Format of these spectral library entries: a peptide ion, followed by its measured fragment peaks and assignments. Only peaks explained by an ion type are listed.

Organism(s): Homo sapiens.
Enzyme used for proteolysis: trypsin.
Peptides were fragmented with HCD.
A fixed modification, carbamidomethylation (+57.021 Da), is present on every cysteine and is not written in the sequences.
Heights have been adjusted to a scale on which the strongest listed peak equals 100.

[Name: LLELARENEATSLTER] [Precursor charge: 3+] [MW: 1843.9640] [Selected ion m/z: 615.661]
102.055, 9 [immonium E]; 175.118, 25 [y1+]; 199.180, 65 [a2+]; 215.138, 9 [LT internal]; 227.175, 31 [b2+]; 243.132, 9 [LE internal]; 605.323, 13 [y5+]; 688.841, 19 [y12++];
706.374, 16 [y6+]; 745.382, 36 [y13++]; 777.413, 9 [y7+]; 800.898, 16 [y14-H2O++]; 801.397, 19 [y14-NH3++]; 809.903, 100 [y14++]; 866.444, 29 [y15++]
Probability correct: 99%